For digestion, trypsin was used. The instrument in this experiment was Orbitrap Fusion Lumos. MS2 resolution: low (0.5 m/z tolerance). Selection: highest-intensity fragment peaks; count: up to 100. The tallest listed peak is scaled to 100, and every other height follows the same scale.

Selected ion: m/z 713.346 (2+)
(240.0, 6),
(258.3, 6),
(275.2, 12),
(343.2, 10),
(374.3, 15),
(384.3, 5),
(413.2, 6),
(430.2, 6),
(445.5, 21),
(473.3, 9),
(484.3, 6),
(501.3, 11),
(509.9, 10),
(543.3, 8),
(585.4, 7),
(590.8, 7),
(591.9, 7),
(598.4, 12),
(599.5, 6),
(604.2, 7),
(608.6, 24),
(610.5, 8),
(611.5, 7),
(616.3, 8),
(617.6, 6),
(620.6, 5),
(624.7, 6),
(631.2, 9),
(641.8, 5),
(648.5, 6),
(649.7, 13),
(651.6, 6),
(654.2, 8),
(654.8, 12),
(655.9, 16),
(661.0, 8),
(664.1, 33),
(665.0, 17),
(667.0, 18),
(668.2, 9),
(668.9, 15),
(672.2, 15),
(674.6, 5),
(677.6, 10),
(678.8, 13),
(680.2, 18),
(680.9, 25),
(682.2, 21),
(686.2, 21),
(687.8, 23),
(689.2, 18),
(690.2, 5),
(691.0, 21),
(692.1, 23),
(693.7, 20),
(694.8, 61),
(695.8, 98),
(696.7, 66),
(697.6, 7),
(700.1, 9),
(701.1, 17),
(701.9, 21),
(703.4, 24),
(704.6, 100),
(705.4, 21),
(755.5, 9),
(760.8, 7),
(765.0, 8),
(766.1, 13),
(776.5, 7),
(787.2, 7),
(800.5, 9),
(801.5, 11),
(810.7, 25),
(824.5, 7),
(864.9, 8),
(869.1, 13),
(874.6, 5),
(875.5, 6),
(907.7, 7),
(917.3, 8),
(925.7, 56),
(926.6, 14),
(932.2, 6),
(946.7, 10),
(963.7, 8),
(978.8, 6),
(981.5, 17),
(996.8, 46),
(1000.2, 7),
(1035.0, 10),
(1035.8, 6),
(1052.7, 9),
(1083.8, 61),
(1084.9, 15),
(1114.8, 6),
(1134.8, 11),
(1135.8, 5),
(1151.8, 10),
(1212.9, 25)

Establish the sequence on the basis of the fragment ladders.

Precursor at m/z 713.346 and 2+, hence neutral mass 1424.677 Da.

y series, C-terminal end first, starting from the mass of water plus a proton (19.018):
y ion 445.5: +426.5 = a gap of unknown composition
y ion 608.6: +163.1 = Y
y ion 810.7: +202.1 = maybe A + M, or C + V, or D + S, or T + T; order not shown
y ion 925.7: +115.0 = D
y ion 996.8: +71.1 = A
y ion 1083.8: +87.0 = S
y ion 1212.9: +129.1 = E
Remaining mass between the last y ion and MH+: 212.8 = maybe G + R, or N + V; order not shown

b series, N-terminal end first, starting from the mass of a proton (1.007):
b ion 501.3: +500.3 = a gap of unknown composition
b ion 981.5: +480.2 = a gap of unknown composition
b ion 1052.7: +71.2 = A
b ion 1151.8: +99.1 = V
What is left from the last b ion to MH+ less water: 255.9 = tentatively K/Q + K/Q

The steps fix <gap 212.8>ESAD<gap 202.1>YAV<gap 255.9>, where a mass stands for residues that they leave open.

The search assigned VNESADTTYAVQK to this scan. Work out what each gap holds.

VN accounts for the 212.8 gap (calc. 213.111).
TT accounts for the 202.1 gap (calc. 202.095).
QK accounts for the 255.9 gap (calc. 256.154).
Whole peptide: calculated 1424.678 Da, measured 1424.677.

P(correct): 99%
Peak labels:
- y2-NH3, 258.3
- y4, 445.5
- b5, 501.3
- y5, 608.6
- y12^2+, 664.1
- prec-H2O^2+, 704.6
- b8-NH3, 801.5
- y7, 810.7
- y8-H2O, 907.7
- y8, 925.7
- y8 isotope, 926.6
- b9-H2O, 963.7
- y9-H2O, 978.8
- b9, 981.5
- y9, 996.8
- b10, 1052.7
- y10, 1083.8
- y10 isotope, 1084.9
- b11-NH3, 1134.8
- b11-NH3 isotope, 1135.8
- b11, 1151.8
- y11, 1212.9